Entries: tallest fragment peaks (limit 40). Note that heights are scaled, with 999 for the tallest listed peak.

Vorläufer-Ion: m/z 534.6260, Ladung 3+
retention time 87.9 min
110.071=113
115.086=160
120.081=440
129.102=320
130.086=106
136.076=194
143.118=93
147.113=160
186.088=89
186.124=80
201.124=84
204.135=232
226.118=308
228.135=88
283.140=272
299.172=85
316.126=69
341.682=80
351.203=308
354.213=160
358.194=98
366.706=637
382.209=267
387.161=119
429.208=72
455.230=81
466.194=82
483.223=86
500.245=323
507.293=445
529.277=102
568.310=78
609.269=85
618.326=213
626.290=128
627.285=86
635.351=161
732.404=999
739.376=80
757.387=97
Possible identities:
1) LSNNALSGLPQGVFGK	secure
Formula: C71H116N20O22 | Mass error: -0.7 ppm | Matched intensity: 81% | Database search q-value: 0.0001 | Source protein: Carboxypeptidase N subunit 2 (CPN2, P22792) | Order taken from the database: L1-S2, L6-G8, G12-V13
Assigned peaks:
immonium F: 120.081
y1-H2O: 129.102
y1-NH3: 130.086
y1: 147.113
internal-NA: 186.088
y2-H2O: 186.124
b2: 201.124
y2: 204.135
internal-PQ: 226.118
internal-PQG: 283.140
internal-NAL: 299.172
internal-SNN: 316.126
y3: 351.203
y7-NH3(2+): 358.194
y7(2+): 366.706
internal-PQGV: 382.209
internal-SNNA: 387.161
b4: 429.208
b5-NH3: 483.223
b5: 500.245
y5: 507.293
internal-PQGVF: 529.277
y6-NH3: 618.326
y6: 635.351
y7: 732.404
b8-H2O: 739.376
b8: 757.387

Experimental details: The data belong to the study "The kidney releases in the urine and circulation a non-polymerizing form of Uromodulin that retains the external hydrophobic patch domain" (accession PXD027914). The sample under study is from Homo sapiens. Sample details: material: urine; method: Orbitrap Exploris 480, FAIMS 3 compensation voltages, 180 min gradient. Proteolytic enzyme: trypsin. The spectra were recorded with HCD fragmentation.